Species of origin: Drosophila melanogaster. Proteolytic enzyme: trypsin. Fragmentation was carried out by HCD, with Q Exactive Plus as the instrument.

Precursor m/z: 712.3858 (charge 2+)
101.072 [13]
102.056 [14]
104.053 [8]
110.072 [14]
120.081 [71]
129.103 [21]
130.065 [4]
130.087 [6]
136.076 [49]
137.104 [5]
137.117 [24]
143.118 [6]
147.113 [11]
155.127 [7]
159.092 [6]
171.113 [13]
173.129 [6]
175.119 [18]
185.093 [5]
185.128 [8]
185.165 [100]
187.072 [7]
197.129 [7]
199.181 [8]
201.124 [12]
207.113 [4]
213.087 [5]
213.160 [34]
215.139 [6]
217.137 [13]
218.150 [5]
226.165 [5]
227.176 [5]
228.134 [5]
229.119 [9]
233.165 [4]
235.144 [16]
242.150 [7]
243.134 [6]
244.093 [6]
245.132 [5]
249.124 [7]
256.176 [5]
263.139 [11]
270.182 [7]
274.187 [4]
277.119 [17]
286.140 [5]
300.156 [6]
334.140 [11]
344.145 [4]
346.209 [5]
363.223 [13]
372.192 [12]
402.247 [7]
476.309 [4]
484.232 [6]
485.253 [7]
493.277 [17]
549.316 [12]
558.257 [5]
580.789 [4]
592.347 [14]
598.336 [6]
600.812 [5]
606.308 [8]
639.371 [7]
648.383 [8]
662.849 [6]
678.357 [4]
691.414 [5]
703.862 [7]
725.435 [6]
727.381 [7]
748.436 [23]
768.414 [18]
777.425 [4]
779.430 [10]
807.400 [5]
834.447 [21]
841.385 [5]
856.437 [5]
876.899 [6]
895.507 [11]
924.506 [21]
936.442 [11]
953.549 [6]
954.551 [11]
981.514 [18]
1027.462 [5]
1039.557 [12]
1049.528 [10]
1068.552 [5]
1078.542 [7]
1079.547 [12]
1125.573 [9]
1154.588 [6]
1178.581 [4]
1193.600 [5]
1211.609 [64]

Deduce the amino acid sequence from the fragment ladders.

The neutral mass is 1422.757 Da for the 2+ precursor at m/z 712.3858.

Here is the y series, read from the C-terminus and starting from water plus a proton (19.018):
y1 147.113: +128.095 = K
y2 218.150: +71.037 = A
y3 346.209: +128.059 = Q
y4 493.277: +147.068 = F
y5 592.347: +99.070 = V
y6 691.414: +99.067 = V
y7 748.436: +57.022 = G
y8 895.507: +147.071 = F
y10 1039.557: +144.050 = a gap, perhaps G + S
y11 1154.588: +115.031 = tentatively D
y12 1211.609: +57.021 = G
Interval from the last y ion to the full peptide (MH+): 212.16 = a gap, perhaps L/I + V

b ladder (N-terminus first), start = proton (1.007):
b2 213.160: +212.153 = a gap, perhaps L/I + V
b3 270.182: +57.022 = G

What the steps support is {212.153}G{115.031}{144.050}FGVVFQAK; they leave the rest open.

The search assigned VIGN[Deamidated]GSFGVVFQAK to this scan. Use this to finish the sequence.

212.153 Da is VI, whose residues add up to 212.152.
115.031 Da is N[Deamidated], whose residues add up to 115.027.
144.050 Da is GS, whose residues add up to 144.053.
Whole peptide: calculated 1422.751 Da, measured 1422.757.

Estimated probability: 99%
Peak identities: {"101.072": "imm Q", "120.081": "imm F", "129.103": "y1-H2O", "130.087": "y1-NH3", "147.113": "y1", "185.165": "a2", "201.124": "y2-NH3", "213.160": "b2", "218.150": "y2", "270.182": "b3", "286.140": "internal IGN[Deamidated]", "346.209": "y3", "493.277": "y4", "592.347": "y5", "606.308": "y12++", "662.849": "y13++", "691.414": "y6", "748.436": "y7", "895.507": "y8", "1039.557": "y10", "1154.588": "y11", "1193.600": "y12-H2O", "1211.609": "y12"}